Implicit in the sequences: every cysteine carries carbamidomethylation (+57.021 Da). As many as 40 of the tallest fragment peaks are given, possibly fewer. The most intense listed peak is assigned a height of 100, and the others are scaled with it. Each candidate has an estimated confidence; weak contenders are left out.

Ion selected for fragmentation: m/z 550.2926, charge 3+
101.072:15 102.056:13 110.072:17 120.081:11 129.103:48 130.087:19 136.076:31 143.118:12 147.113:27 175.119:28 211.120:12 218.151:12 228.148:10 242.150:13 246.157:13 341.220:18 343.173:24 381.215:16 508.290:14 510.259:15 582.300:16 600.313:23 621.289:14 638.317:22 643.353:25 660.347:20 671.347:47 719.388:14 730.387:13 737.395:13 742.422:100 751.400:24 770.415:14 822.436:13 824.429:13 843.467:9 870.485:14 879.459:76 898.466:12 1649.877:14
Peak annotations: 147.11 = y1 +K, 218.15 = y2 +A, 381.22 = y3 +Y, 510.26 = y4 +E, 638.32 = y5 +Q, 751.40 = y6 +L, 822.44 = y7 +A, 879.46 = y8 +G, 228.15 = b2 +AR, 343.17 = b3 +N[Deamidated], 600.31 = b5 +KE, 671.35 = b6 +A, 770.42 = b7 +V, 898.47 = b9 +GA, 129.10 = y1-H2O, 130.09 = y1-NH3, 621.29 = y5-NH3, 211.12 = b2-NH3, 582.30 = b5-H2O, 643.35 = a6, 742.42 = a7, 870.49 = a9, 242.15 = int(LQ), 341.22 = int(VGAL), 101.07 = Q immonium, 102.06 = E immonium, 136.08 = Y immonium
Likeliest peptide: ARN[Deamidated]KEAVGALQEYAK (firm)
Mass error: -1.2 ppm; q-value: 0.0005; From protein: Kinesin-like protein (Tb10.61.1750, Q388B7); Protein's organism: Trypanosoma brucei; Residues whose order the peaks leave open: A1-R2, K4-E5

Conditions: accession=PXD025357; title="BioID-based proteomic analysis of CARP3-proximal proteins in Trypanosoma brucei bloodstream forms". The biological source of the sample is Trypanosoma brucei. Recorded for this sample: material: cells; time: bloodstream form. Enzymatic digestion was performed using trypsin. Which instrument? Q Exactive. Where isotope peaks gave a fragment's charge, it was converted to its singly charged m/z.